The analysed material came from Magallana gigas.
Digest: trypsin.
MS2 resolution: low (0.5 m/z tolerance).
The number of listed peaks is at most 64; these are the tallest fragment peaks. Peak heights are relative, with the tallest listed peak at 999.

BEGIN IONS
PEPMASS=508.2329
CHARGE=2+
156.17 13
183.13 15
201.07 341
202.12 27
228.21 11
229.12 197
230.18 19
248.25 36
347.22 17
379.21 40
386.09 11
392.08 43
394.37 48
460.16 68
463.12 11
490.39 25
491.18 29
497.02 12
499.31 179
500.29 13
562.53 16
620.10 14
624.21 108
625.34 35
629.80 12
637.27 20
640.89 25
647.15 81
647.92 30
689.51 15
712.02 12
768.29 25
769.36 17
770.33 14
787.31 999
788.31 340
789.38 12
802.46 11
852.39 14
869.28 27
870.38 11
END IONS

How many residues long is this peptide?
The peptide has 8 residues.

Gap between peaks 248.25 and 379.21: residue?
The residue mass of methionine (M) is 131.04, which matches the gap of 130.96.

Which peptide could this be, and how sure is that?
- DIYNMMTK [confident, 99%]

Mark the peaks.
a2 at 201.07; b2 at 229.12; y2 at 248.25; y3 at 379.21; b3 at 392.08; y6²⁺ at 394.37; precursor-H2O²⁺ at 499.31; y5 at 624.21; y5+i at 625.34; b5 at 637.27; b6 at 768.29; y6 at 787.31; y6+i at 788.31; b7 at 869.28; b7+i at 870.38

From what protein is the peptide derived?
Thioredoxin domain-containing protein (A0A8W8I334), residues 190 to 197 (shared; other genes: 1).

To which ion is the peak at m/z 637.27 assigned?
Ion b5 is the peak at m/z 637.27: the first 5 residues (DIYNM), charge 1+.

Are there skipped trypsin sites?
No missed cleavages.

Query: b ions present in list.
b2, b3, b5, b6 and b7.